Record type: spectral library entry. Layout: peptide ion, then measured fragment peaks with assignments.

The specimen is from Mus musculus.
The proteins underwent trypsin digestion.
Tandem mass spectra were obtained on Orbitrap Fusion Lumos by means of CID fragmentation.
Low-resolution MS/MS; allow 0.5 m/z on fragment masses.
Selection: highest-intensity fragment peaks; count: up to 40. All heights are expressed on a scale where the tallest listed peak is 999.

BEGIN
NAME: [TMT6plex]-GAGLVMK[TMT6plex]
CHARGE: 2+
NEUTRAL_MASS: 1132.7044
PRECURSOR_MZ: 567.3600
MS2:
230.15, 315
287.24, 130 <b1>
330.33, 126 <a2>
358.25, 153 <b2>
376.36, 403 <y1>
415.41, 181 <b3>
500.39, 166 <a4>
507.35, 589 <y2>
508.42, 75 <y2 isotope>
528.35, 444 <b4>
535.37, 999
536.51, 67
544.40, 128
545.36, 87
546.31, 70
549.16, 205
553.33, 107
555.04, 66
556.29, 434
558.43, 715 <precursor-18^2+>
561.21, 199
606.41, 346 <y3>
627.36, 457 <b5>
690.38, 408
719.38, 105 <y4>
758.44, 257 <b6>
759.45, 87
771.32, 150
772.05, 132
773.68, 114
775.41, 76
776.42, 425 <y5>
846.24, 68
847.45, 134 <y6>
904.59, 327
975.50, 627
976.55, 622
977.51, 246
978.53, 510
979.53, 443
END
Conf.: high